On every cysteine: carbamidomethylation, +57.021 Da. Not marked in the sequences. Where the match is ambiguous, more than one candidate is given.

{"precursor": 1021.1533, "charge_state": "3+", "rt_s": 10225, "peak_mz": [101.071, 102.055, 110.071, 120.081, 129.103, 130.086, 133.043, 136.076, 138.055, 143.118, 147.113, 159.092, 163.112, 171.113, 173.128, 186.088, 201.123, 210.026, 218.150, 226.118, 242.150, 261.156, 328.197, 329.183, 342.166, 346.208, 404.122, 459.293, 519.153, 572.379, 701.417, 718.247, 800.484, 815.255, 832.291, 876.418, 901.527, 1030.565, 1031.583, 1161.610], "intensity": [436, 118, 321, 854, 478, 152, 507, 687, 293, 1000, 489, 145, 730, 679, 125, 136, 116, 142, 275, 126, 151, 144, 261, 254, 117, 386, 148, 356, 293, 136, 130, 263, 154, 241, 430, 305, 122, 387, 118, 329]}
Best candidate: CDQDAQNPLSAGLQGACLMETVELLQAK as its M+1 isotope, probability 0.90
Molecular formula: C126H210N36O46S3
Monoisotopic mass: 3059.4362 Da
From protein: Dynactin subunit 2 (DCTN2, Q13561)
Organism: Homo sapiens
Residues the ladder does not order: C1-Q3, A5-Q6, P8-L18
Labelled peaks:
  147.113 y1 +K
  218.150 y2 +A
  346.208 y3 +Q
  459.293 y4 +L
  572.379 y5 +L
  701.417 y6 +E
  800.484 y7 +V
  901.527 y8 +T
  1030.565 y9 +E
  1161.610 y10 +M
  404.122 b3 +CDQ
  519.153 b4 +D
  718.247 b6 +AQ
  832.291 b7 +N
  129.103 y1-18
  130.086 y1-17
  201.123 y2-17
  328.197 y3-18
  329.183 y3-17
  815.255 b7-17
  133.043 a1
  143.118 internal GL-28
  171.113 internal GL
  186.088 internal QG
  242.150 internal LQ
  101.071 immonium Q
  102.055 immonium E

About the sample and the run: In terms of species, the sample is from Homo sapiens. Cleaved with trypsin. Dissociation method: HCD.